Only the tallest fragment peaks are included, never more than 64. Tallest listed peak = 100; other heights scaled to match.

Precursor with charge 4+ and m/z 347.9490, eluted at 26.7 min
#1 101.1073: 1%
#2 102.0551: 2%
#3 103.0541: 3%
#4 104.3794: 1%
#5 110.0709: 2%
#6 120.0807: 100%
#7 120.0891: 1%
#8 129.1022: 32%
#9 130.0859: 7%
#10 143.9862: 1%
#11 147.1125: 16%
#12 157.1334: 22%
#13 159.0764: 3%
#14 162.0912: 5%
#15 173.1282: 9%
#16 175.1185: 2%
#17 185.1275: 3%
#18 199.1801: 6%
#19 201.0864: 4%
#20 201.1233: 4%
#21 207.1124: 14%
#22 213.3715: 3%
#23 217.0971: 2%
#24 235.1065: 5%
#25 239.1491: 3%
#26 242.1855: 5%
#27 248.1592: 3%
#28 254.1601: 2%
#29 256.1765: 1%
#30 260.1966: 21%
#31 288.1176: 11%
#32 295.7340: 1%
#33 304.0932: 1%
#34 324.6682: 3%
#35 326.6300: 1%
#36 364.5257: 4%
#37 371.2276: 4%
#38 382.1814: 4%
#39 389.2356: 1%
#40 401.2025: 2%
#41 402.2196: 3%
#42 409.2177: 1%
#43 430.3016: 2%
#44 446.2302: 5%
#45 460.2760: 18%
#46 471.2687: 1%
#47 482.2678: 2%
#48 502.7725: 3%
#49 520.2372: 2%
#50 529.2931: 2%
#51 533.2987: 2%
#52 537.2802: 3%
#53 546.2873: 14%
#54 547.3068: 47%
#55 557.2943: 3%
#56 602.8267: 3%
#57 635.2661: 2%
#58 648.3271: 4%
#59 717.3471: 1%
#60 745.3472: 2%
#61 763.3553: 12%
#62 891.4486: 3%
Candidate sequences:
1. AIISLKN[+0.9840]DRETK, 0.99
Modifications: deamidation on N7; Chemical formula: C59H105N17O21; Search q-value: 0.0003
Peak identities:
101.1073: imm(K)
102.0551: imm(E)
129.1022: y1-H2O
130.0859: y1-NH3
147.1125: y1
157.1334: a2
185.1275: b2
248.1592: y2
324.6682: y5²⁺
364.5257: y9³⁺
371.2276: b7²⁺
382.1814: y6²⁺
402.2196: y10³⁺
446.2302: y7²⁺
502.7725: y8²⁺
533.2987: y4
537.2802: y9-H2O²⁺
546.2873: y9²⁺
602.8267: y10²⁺
648.3271: y5
745.3472: y6-H2O
763.3553: y6
891.4486: y7

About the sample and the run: Organism of origin: Maribacter sp. MAR_2009_72. Sample conditions: strain: MAR_2009_72 (DSM 29384); material: cells; medium: HaHa_100V with 0.3 g/L casamino acids; treatment: galactose; dose: 2 g/L; time: harvest at OD600 0.25. Cleaved with trypsin. MS/MS on Q Exactive HF, fragmentation by HCD.